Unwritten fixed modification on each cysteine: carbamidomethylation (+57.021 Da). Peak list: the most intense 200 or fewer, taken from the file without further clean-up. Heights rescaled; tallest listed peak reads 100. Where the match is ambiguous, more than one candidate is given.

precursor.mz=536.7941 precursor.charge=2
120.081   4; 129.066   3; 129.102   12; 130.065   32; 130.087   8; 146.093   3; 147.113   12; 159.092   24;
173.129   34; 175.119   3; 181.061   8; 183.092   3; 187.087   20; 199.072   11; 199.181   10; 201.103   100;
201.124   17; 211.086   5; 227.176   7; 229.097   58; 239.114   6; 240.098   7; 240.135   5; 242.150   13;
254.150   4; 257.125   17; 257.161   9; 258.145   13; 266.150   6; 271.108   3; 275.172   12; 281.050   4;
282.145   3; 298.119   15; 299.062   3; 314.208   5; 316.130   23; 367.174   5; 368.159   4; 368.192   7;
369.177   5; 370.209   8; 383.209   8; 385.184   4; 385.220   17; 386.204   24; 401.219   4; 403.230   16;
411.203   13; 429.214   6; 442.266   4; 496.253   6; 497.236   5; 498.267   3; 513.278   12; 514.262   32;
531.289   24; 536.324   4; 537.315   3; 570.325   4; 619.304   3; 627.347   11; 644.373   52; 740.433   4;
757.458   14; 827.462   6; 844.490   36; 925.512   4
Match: (ac)-WSLLQQQK 99%
Elemental formula: C49H77N13O14 | Mass error: +2.2 ppm | Cleavages seen: 7 of 7 | From protein: Keratin, type II cytoskeletal 8 (KRT8, P05787) | Residues: 123-130 | Taxon: Homo sapiens | Precursor neutral mass: 1071.574 Da
Ion assignments: 201.103 [a1], 229.097 [b1], 644.373 [y5], 844.490 [y7], 173.129 [int. SL-CO], 514.262 [y4-NH3], 386.204 [y3-NH3], 531.289 [y4], 159.092 [imm(W)], 316.130 [b2], 385.220 [y3-H2O], 257.125 [int. QQ], 201.124 [int. SL], 403.230 [y3], 298.119 [b2-H2O], 757.458 [y6], 411.203 [b3-H2O], 242.150 [int. LQ], 258.145 [y2-NH3], 275.172 [y2], 513.278 [y4-H2O], 129.102 [y1-H2O], 147.113 [y1], 627.347 [y5-NH3], 199.181 [int. LL-CO], 257.161 [y2-H2O], 130.087 [y1-NH3], 370.209 [int. LQQ], 227.176 [int. LL], 429.214 [b3], 827.462 [y7-NH3], 266.150 [y4 2+], 314.208 [int. SLL], 385.184 [int. QQQ], 740.433 [y6-NH3], 442.266 [int. SLLQ], 401.219 [a3], 498.267 [int. LQQQ]

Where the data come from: The sample was prepared from Homo sapiens. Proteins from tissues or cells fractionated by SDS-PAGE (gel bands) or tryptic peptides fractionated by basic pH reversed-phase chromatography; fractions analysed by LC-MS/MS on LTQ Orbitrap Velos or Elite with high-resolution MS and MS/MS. Conditions of this sample: clinical group: histologically normal; time: adult; material: pancreas; extract: basic reversed-phase peptide fractionation; method: basic reversed-phase fractionation, LTQ Orbitrap Elite; fraction: 01. The digestion used trypsin. Peptides were fragmented with HCD.